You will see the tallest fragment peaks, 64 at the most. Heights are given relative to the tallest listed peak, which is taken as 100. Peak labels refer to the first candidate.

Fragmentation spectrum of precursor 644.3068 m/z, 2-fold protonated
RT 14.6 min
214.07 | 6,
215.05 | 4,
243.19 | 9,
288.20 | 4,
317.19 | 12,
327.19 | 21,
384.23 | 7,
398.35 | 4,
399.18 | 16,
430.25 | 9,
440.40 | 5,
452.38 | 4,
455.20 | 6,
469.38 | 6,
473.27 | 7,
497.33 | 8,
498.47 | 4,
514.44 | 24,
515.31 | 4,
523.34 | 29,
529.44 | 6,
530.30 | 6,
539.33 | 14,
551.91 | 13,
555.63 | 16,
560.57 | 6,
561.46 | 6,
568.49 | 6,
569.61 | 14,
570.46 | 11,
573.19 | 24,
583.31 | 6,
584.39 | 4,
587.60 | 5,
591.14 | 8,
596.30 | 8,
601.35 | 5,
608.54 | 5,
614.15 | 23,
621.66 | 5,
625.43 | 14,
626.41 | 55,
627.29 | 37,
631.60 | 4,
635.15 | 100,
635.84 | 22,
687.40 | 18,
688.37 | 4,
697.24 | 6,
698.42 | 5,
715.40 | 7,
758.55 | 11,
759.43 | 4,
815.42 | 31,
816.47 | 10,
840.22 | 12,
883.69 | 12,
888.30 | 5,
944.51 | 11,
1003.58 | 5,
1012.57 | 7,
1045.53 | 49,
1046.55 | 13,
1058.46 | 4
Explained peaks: y6 687.40, y7 +A 758.55, y8 +G 815.42, y9 +E 944.51, y10 +T 1045.53, y10++ 523.34, b2 +IE 243.19, b4 +TE 473.27, b5 +G 530.30, b6 +A 601.35, b7 +N 715.40, b10 +PAE 1012.57, y10-H2O++ 514.44, b3-NH3 327.19, b4-H2O 455.20, b6-H2O 583.31, p-H2O++ 635.15, y6 isotope 688.37, y7 isotope 759.43, y8 isotope 816.47, y10 isotope 1046.55
Candidates, best first:
- IETEGANPAEQ(+0.98)K [confident]
Chemical formula: C53H86N14O23
Precursor error: +0.0 ppm
Backbone bonds with an ion: 7 of 11
Species: Bacillus subtilis
Precursor neutral mass: 1286.599 Da

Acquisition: Material from Bacillus subtilis subsp. subtilis str. 168 was analysed. Experimental condition: strain: 168 trp+; material: cells (intracellular proteins); extract: Lys-C digest; method: LTQ Orbitrap Elite, CID. The spectra were recorded with CID fragmentation. Low-resolution MS/MS; allow 0.5 m/z on fragment masses.